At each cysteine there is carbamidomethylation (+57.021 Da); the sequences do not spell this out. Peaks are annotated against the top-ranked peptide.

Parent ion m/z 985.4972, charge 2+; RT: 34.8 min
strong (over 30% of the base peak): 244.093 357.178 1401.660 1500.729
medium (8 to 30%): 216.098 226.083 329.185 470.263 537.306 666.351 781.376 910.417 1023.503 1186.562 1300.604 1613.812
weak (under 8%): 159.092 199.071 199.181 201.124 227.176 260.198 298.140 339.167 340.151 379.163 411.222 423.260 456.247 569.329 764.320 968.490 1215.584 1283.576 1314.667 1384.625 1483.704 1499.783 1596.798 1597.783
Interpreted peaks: 199.181 (int. II-CO), 201.124 (int. VT), 216.098 (a2), 226.083 (b2-H2O), 227.176 (int. II), 244.093 (b2), 260.198 (y2), 329.185 (a3), 339.167 (b3-H2O), 340.151 (b3-NH3), 357.178 (b3), 379.163 (int. TNY), 423.260 (y3), 470.263 (b4), 537.306 (y4), 569.329 (b5), 666.351 (y5), 781.376 (y6), 910.417 (y7), 1023.503 (y8), 1186.562 (y9), 1283.576 (y10-NH3), 1300.604 (y10), 1384.625 (y11-NH3), 1401.660 (y11), 1483.704 (y12-NH3), 1500.729 (y12), 1596.798 (y13-NH3), 1613.812 (y13)
Best candidate: NEIIVTNYIEDENYLK
How sure: 0.99
Competing matches: n/a
Mods: none | Theoretical neutral mass: 1968.9680 Da | Matched intensity: 93% | Backbone bonds with an ion: 13 of 15 | Stretches of unproven order: N1-E2, L15-K16

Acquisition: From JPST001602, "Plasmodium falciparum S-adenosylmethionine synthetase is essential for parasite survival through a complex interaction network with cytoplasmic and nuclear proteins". Protein cleavage by trypsin. Method used for fragmentation: HCD.